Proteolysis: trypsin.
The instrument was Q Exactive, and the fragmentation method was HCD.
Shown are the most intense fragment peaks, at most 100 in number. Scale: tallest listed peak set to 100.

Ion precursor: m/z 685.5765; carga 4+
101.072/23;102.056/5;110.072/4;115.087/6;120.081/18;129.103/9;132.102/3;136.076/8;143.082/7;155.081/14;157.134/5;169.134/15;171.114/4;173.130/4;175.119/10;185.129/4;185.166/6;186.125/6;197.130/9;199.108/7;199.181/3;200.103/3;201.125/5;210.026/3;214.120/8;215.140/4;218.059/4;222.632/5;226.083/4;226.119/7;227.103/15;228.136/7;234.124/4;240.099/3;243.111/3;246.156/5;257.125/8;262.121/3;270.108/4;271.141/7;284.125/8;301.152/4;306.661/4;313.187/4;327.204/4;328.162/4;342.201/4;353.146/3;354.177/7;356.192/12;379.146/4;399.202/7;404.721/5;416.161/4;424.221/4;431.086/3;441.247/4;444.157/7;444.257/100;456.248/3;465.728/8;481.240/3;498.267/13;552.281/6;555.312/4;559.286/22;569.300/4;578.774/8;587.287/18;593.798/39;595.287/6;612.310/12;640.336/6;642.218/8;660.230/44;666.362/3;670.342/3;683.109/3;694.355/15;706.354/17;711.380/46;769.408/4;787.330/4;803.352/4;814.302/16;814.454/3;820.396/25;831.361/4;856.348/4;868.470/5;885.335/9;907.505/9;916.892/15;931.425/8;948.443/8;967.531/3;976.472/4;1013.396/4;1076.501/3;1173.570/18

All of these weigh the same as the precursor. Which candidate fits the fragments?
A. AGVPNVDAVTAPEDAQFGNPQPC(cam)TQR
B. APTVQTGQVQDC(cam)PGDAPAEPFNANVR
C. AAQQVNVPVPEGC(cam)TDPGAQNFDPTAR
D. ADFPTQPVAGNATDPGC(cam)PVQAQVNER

Candidate C, AAQQVNVPVPEGC(cam)TDPGAQNFDPTAR. Matched b and y ion counts: 2 for A, 1 for B, 17 for C and 1 for D.

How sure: 99%
Peak assignments: 101.072: imm. Q; 102.056: imm. E; 115.087: a2; 120.081: imm. F; 143.082: b2; 155.081: internal PG; 169.134: internal VP-CO; 171.114: internal PT-CO; 175.119: y1; 197.130: internal VP; 199.108: internal PT; 200.103: internal AQ; 214.120: y4-NH3^2; 218.059: internal GC(cam); 222.632: y4^2; 226.119: internal PGA; 227.103: internal PE; 228.136: internal QV; 234.124: internal NF-CO; 243.111: internal QN; 246.156: y2; 257.125: internal QQ; 262.121: internal NF; 270.108: internal DPG; 271.141: b3; 284.125: internal PEG; 313.187: internal VNV; 328.162: internal AQQ; 354.177: internal PGAQ; 356.192: internal QQV; 399.202: b4; 441.247: internal QVNV; 444.157: internal PEGC(cam); 444.257: y4; 465.728: y8-H2O^2; 481.240: b5-NH3; 498.267: b5; 559.286: y5; 578.774: y11-NH3^2; 587.287: y11^2; 595.287: b6-NH3; 612.310: b6; 660.230: internal PEGC(cam)TD; 694.355: b7-NH3; 706.354: y6; 711.380: b7; 820.396: y7; 907.505: b9; 916.892: y17^2; 931.425: y8-NH3; 1173.570: y11